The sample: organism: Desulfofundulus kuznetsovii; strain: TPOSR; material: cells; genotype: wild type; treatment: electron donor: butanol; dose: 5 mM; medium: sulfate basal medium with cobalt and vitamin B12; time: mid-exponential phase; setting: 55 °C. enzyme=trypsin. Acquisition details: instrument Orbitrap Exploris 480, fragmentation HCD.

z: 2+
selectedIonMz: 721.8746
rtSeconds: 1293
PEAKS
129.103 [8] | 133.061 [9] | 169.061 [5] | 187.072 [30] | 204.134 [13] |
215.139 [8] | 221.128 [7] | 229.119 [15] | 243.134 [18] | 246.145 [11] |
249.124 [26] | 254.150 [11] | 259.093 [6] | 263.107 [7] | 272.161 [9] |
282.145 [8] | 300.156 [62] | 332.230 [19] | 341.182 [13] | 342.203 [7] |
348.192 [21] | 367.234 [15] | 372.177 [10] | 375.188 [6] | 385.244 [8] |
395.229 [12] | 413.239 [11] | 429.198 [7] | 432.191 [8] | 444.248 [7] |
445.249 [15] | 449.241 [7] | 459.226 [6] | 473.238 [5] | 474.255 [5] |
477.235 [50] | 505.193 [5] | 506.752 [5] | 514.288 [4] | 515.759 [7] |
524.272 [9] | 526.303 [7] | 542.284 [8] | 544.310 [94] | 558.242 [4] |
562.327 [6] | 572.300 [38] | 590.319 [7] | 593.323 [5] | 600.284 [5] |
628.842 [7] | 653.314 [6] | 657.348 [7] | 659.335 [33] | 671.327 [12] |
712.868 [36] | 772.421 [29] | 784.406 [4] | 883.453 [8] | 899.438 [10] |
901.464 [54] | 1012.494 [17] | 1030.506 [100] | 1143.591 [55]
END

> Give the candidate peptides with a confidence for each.
* EGIIEEIDPDKGK (almost certain, 99%)

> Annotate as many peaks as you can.
1030.506 y9; 544.310 y5; 300.156 b3; 1143.591 y10; 901.464 y8; 572.300 y10++; 712.868 prec-H2O++; 659.335 y6; 187.072 b2; 772.421 y7; 332.230 y3; 243.134 int. IE; 1012.494 y9-H2O; 229.119 int. ID; 341.182 int. PDK; 204.134 y2; 395.229 b4-H2O; 671.327 b6; 413.239 b4; 372.177 int. IEE; 899.438 b8; 524.272 b5-H2O; 272.161 a3; 385.244 a4; 883.453 y8-H2O; 542.284 b5; 282.145 b3-H2O; 129.103 y1-H2O; 215.139 int. IE-CO; 657.348 y12++; 526.303 y5-H2O; 515.759 y9++; 628.842 y11++; 653.314 b6-H2O; 259.093 int. EE; 506.752 y9-H2O++; 169.061 b2-H2O; 514.288 a5; 784.406 b7

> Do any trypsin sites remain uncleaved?
Yes, 1; the enzyme did not cut after K11.

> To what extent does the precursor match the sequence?
Calculation gives m/z 721.8723, hence an error of +3.2 ppm.

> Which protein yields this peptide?
Transcription termination/antitermination protein NusG (nusG, A0A1M4YWF9, Desulfofundulus australicus), residues 142 to 154 (other genes whose proteins hold it: 1).

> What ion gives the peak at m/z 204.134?
m/z 204.134, ion y2, the last 2 residues (GK), charge 1+.